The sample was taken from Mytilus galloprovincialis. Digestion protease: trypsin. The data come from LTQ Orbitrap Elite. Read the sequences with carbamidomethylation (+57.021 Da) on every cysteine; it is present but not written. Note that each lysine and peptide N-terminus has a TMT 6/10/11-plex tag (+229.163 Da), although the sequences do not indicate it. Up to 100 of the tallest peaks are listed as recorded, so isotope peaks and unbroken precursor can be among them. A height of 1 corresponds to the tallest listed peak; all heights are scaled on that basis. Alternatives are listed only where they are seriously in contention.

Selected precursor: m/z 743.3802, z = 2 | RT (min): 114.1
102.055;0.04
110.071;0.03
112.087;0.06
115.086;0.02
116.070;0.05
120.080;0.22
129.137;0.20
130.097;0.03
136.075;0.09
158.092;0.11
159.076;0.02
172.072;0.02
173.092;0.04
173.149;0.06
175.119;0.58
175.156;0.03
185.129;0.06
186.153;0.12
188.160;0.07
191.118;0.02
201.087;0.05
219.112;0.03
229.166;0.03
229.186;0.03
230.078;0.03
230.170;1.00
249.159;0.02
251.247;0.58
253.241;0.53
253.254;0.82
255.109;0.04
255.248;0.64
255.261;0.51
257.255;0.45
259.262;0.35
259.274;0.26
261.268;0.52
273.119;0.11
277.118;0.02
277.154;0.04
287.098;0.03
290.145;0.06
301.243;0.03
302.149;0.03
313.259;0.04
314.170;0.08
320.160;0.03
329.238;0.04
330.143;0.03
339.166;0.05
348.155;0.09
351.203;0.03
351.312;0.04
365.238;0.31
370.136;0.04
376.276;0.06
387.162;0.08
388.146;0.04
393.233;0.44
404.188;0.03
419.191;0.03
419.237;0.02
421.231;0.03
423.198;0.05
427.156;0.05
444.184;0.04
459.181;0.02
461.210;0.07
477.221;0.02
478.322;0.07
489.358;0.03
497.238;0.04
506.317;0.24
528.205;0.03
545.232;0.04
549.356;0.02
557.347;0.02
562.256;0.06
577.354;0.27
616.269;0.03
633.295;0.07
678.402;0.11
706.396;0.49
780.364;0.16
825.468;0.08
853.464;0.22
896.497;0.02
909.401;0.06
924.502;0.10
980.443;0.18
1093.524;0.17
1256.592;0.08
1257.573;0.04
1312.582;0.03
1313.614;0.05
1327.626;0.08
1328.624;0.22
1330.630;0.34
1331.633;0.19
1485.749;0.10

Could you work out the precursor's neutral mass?
Multiplying (m/z − 1.00728) by 2 gives a neutral mass of 1484.746 Da.

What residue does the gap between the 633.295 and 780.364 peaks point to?
The spacing of 147.069 matches phenylalanine (F), whose residue mass is 147.068.

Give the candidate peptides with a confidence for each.
YLAEFATGNDR (prob. 0.99)

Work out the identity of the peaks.
Imm-E = 102.06, Imm-R-NH3 = 112.09, Imm-F = 120.08, reporter ion = 129.14, Imm-Y = 136.08, y1-NH3 = 158.09, y1 = 175.12, cleaved tag = 230.17, y2-NH3 = 273.12, int GND = 287.10, y2 = 290.15, int FAT-H2O = 302.15, int LAE = 314.17, int FAT = 320.16, int AEF-H2O = 330.14, int AEF = 348.16, a1 = 365.24, y3-NH3 = 387.16, int TGND = 388.15, b1 = 393.23, y3 = 404.19, int AEFA = 419.19, y4-NH3 = 444.18, y4 = 461.21, a2 = 478.32, b2 = 506.32, y5-NH3 = 545.23, a3 = 549.36, y5 = 562.26, b3 = 577.35, y6-NH3 = 616.27, y6 = 633.30, a4 = 678.40, b4 = 706.40, y7 = 780.36, a5 = 825.47, b5 = 853.46, y8 = 909.40, b6 = 924.50, y9 = 980.44, y10 = 1093.52, precursor = 1485.75

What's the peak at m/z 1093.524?
At m/z 1093.524 the ion is y10, which denotes the last 10 residues (LAEFATGNDR), charge 1+.